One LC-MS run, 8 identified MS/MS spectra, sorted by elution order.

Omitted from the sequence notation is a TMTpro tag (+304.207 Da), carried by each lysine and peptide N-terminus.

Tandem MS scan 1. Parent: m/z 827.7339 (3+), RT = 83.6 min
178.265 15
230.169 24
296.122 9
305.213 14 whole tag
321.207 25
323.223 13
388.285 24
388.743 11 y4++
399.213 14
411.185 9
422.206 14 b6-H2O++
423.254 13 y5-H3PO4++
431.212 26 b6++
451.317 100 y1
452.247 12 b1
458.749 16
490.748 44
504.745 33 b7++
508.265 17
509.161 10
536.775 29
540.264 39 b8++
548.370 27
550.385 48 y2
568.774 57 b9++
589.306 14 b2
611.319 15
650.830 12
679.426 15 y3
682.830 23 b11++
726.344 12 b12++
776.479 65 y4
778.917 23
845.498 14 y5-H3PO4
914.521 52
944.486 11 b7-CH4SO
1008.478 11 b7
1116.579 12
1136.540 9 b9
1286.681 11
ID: M[Oxidation]HGGTGFAGIDSSS[Phospho]PEVK
P(correct): 95%
Other candidates: none close
Chemical formula: C91[13C]14H168N23[15N]4O37PS
Matched intensity: 57%
Peptide ends: one end was not made by the enzyme

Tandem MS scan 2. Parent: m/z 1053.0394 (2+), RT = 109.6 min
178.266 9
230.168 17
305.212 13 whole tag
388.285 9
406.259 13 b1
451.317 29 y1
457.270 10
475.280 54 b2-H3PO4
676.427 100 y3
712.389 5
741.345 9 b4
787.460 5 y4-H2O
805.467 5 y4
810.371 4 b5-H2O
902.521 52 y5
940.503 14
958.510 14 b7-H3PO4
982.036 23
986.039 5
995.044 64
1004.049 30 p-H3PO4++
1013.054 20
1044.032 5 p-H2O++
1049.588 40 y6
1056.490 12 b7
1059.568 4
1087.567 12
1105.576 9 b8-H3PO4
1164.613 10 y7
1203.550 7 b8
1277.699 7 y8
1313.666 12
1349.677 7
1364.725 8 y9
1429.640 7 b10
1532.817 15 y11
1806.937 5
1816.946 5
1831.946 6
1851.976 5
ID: TS[Phospho]PASLDFPEPQK
P(correct): 99%
Other candidates: none close
Chemical formula: C79[13C]14H148N17[15N]4O31P
Matched intensity: 66%

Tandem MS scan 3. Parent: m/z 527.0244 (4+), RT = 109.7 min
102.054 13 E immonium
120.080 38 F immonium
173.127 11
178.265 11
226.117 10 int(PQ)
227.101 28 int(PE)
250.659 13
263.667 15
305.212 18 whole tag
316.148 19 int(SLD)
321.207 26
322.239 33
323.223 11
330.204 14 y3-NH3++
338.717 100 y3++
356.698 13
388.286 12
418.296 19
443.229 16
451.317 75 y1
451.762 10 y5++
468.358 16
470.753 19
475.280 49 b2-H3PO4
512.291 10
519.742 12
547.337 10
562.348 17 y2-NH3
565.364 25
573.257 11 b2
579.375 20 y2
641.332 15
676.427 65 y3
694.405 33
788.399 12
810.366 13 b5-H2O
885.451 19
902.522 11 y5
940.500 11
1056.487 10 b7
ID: TS[Phospho]PASLDFPEPQK
P(correct): 85%
Other candidates: T[Phospho]SPASLDFPEPQK 15%
Chemical formula: C79[13C]14H148N17[15N]4O31P
Matched intensity: 59%

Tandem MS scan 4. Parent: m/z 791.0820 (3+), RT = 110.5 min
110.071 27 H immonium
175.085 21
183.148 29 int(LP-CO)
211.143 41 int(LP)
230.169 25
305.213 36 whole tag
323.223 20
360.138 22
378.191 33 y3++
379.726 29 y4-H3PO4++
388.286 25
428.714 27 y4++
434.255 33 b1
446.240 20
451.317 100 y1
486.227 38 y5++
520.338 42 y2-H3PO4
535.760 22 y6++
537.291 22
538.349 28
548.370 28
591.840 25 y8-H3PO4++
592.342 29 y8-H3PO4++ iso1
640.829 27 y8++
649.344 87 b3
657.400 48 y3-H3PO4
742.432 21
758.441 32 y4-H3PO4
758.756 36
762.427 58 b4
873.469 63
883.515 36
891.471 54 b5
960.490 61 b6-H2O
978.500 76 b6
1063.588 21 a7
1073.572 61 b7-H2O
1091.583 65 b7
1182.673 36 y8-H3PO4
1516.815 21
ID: ETNLESLPLVDTHS[Phospho]K
P(correct): 98%
Other candidates: none close
Chemical formula: C88[13C]14H170N21[15N]4O36P
Matched intensity: 75%

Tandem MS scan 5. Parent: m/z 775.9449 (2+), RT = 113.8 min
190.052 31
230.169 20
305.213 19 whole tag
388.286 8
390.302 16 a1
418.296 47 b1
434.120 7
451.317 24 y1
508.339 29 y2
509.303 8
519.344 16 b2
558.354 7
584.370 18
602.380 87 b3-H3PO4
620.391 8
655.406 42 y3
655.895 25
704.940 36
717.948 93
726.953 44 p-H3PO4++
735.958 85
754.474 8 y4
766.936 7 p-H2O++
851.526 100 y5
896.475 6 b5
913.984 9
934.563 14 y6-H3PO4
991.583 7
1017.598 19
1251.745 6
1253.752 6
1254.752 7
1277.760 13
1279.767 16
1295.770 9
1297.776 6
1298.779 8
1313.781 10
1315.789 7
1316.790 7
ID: LTT[Phospho]PVFGK
P(correct): 99%
Other candidates: none close
Chemical formula: C57[13C]14H118N11[15N]4O20P
Matched intensity: 49%

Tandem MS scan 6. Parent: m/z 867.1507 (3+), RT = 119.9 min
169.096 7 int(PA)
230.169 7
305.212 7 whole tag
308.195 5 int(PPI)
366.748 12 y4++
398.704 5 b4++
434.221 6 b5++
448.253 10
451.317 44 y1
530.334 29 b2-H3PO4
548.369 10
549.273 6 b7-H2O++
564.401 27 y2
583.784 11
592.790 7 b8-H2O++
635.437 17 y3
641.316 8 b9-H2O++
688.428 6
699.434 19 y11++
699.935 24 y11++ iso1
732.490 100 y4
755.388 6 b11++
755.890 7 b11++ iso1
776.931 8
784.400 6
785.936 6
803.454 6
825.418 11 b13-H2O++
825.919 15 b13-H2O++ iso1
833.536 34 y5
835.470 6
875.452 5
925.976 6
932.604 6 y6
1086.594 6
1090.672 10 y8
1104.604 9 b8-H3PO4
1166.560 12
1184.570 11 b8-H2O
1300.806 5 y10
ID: RS[Phospho]PAAFTSPPIGTVTPALK
P(correct): 95%
Other candidates: none close
Chemical formula: C103[13C]14H194N25[15N]4O34P
Matched intensity: 80%

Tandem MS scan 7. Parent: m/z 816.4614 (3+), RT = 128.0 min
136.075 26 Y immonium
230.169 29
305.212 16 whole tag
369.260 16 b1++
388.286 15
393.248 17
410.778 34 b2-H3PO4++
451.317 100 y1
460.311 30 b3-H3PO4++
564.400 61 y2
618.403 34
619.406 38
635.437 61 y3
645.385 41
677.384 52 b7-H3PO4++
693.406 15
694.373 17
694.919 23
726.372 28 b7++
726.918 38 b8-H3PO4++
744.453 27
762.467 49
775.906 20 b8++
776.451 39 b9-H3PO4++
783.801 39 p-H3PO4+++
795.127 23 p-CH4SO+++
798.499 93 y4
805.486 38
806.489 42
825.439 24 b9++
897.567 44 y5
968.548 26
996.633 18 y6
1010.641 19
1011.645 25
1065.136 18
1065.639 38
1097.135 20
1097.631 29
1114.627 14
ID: KT[Phospho]VTAM[Oxidation]DVVYALK
P(correct): 95%
Other candidates: none close
Chemical formula: C89[13C]21H187N18[15N]6O32PS
Matched intensity: 57%

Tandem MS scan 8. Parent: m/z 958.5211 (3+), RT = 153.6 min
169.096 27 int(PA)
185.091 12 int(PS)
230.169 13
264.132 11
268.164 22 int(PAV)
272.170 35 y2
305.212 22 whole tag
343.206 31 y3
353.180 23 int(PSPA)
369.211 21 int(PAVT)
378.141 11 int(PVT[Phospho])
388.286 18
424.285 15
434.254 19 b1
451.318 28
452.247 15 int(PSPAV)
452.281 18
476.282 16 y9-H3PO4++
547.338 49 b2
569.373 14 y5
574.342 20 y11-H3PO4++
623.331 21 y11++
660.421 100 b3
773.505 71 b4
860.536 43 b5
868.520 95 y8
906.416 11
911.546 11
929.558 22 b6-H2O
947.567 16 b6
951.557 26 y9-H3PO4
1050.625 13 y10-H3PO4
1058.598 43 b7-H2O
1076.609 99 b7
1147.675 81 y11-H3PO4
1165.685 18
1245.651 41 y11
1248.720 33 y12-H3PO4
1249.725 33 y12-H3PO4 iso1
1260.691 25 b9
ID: ELILSSEPSPAVTPVT[Phospho]PTTLIAPR
P(correct): 99%
Other candidates: none close
Chemical formula: C120[13C]7H215N28[15N]2O42P
Matched intensity: 88%

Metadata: Phosphoproteomics runs (pSer/pThr/pTyr) of TMT-labelled multiplexed samples, acquired in several TMT batches, each fractionated before LC-MS. TMT-labelled peptides enriched for phosphopeptides (pS/pT/pY), fractionated, analysed by LC-MS with a 180 min gradient. The sample: fraction: 7. Enzyme: trypsin. Fragmentation type: HCD.